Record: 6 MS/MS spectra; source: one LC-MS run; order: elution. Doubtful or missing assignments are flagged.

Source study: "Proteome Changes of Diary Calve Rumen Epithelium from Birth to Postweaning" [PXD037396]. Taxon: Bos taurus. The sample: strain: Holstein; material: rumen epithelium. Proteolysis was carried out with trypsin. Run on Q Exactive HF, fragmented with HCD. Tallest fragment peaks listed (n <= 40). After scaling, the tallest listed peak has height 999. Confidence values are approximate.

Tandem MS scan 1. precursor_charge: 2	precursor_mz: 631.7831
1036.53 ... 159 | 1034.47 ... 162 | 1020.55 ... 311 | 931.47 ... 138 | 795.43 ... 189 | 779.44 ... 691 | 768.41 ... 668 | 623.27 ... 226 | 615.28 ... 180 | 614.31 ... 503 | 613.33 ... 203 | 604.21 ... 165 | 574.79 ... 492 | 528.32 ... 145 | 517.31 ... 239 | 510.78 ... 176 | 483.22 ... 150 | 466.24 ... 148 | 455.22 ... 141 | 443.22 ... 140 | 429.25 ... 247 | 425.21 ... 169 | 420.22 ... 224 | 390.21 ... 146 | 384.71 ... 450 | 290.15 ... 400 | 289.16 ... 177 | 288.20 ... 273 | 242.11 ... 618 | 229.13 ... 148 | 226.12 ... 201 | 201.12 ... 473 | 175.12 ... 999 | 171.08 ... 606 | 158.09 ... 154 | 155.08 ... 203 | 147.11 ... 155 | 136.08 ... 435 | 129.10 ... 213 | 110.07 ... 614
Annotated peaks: imm H at 110.07; imm Y at 136.08; y1-NH3 at 158.09; y1 at 175.12; y6++ at 384.71; y7++ at 466.24; y4 at 517.31; precursor-NH3++ at 623.27; y6 at 768.41; y7 at 931.47
Best match: C(pyrocam)STYHNQLTR
Confidence: uncertain

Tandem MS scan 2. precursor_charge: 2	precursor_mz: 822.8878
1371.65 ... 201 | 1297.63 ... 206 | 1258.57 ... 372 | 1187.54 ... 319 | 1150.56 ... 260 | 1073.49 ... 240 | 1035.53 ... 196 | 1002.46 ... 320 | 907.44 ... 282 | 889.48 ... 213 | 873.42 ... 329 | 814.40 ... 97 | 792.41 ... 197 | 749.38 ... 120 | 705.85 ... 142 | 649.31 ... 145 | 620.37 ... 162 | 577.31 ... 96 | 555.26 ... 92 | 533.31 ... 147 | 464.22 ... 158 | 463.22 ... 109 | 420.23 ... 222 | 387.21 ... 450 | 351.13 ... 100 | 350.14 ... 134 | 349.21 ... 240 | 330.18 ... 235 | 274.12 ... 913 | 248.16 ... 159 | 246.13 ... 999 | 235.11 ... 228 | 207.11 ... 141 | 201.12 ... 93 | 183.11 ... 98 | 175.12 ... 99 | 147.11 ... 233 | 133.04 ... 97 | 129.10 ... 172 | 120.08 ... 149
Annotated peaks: y1-H2O at 129.10; a1 at 133.04; y1 at 147.11; a2 at 246.13; b2 at 274.12; b3 at 387.21; y3 at 420.23; y4 at 533.31; b5-NH3 at 555.26; y8 at 873.42; y9 at 1002.46; y10 at 1073.49; y11 at 1187.54; y12 at 1258.57; y13 at 1371.65
Best match: C(cam)LLANAEGD(-h2o)GELC(cam)IK
Confidence: uncertain
Could also be: C(cam)LLANAEGDGE(-h2o)LC(cam)IK (outside chance)

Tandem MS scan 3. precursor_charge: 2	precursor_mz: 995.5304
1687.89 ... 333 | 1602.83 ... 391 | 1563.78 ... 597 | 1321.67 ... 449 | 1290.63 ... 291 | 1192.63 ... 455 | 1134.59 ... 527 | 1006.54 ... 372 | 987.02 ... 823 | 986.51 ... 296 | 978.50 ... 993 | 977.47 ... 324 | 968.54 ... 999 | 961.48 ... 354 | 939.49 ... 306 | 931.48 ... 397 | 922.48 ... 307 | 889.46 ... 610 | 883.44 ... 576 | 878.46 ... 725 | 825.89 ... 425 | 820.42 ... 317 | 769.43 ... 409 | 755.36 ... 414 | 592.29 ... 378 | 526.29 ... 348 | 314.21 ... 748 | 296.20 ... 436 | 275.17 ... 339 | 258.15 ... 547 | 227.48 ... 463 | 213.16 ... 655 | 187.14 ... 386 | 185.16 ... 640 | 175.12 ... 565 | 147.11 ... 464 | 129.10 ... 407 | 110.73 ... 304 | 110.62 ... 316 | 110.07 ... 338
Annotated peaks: y1-H2O at 129.10; y1 at 147.11; a2 at 185.16; b2 at 213.16; y2-NH3 at 258.15; y2 at 275.17; b3-H2O at 296.20; b3 at 314.21; y7 at 878.46; y14++ at 889.46; b15++ at 922.48; precursor-H2O++ at 986.51; precursor-NH3++ at 987.02; y8 at 1006.54; y9 at 1192.63; y10 at 1321.67; y12 at 1563.78; b13 at 1602.83
Best match: LVTINQEWKPIEELQK with a sodium ion in place of a proton (+21.982 Da); the site is not settled
Confidence: probable

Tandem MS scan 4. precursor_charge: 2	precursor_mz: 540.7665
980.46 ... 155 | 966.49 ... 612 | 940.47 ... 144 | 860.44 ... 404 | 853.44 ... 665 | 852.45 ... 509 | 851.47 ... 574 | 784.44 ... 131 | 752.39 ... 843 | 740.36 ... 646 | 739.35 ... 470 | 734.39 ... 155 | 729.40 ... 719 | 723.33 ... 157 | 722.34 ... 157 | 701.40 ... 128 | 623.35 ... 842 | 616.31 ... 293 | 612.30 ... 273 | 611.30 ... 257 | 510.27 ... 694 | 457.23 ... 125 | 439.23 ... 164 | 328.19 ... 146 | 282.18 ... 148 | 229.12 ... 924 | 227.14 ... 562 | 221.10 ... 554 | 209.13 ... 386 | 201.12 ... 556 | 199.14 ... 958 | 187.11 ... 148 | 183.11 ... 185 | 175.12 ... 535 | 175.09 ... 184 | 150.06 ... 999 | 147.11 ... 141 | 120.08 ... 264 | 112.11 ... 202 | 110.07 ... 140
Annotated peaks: y1 at 150.06; y2 at 221.10; b9-H2O++ at 457.23; b6 at 616.31; a7 at 701.40; b7 at 729.40; b8 at 860.44
Best match: KMGELGLMAM
Confidence: favoured

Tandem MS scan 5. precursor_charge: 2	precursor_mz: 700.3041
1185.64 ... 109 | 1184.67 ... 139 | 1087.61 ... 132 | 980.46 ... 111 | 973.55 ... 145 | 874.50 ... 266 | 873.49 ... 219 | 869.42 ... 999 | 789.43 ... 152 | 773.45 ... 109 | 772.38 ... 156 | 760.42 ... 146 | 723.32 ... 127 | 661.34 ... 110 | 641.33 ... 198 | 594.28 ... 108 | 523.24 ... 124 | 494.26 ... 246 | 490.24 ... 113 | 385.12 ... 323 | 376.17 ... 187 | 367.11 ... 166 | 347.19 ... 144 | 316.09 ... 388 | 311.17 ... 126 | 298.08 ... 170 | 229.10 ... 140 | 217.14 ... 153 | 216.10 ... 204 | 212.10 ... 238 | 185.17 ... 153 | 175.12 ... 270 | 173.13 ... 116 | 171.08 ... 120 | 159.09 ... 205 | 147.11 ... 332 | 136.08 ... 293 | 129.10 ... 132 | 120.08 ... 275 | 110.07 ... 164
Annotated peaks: imm F at 120.08; y1-H2O at 129.10; y1 at 147.11; int(SQ) at 216.10; int(PM) at 229.10; b3-H2O at 298.08; b3 at 316.09; y3 at 347.19; int(PMF) at 376.17; b4-H2O at 385.12; y8-H2O++ at 490.24; y4 at 494.26; int(PMFFA) at 594.28; y5 at 641.33; y6 at 772.38; y7 at 869.42; y8-NH3 at 980.46
Best match: C(pyrocam)ATSQPMFFAEK
Confidence: favoured

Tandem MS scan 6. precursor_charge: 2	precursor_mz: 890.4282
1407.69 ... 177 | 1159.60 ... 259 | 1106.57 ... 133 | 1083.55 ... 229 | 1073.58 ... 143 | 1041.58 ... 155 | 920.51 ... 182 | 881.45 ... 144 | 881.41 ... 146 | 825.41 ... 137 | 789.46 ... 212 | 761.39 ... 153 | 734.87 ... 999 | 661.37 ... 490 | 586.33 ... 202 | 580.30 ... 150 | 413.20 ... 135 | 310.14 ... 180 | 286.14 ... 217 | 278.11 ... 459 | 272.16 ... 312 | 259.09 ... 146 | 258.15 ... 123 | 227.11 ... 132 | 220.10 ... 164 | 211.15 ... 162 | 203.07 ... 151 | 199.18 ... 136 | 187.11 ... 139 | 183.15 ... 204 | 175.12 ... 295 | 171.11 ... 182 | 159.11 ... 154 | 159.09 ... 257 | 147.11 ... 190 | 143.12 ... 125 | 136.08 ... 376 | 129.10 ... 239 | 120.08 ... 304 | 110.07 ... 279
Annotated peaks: imm F at 120.08; imm W at 159.09; y1 at 175.12; b2 at 259.09; int(LGD) at 286.14; y5 at 661.37; y6 at 789.46; y13++ at 825.41; precursor-NH3++ at 881.41; y7 at 920.51; y8 at 1106.57; y11 at 1407.69
Best match: EELGDEWMKPELFR selected as M+1
Confidence: secure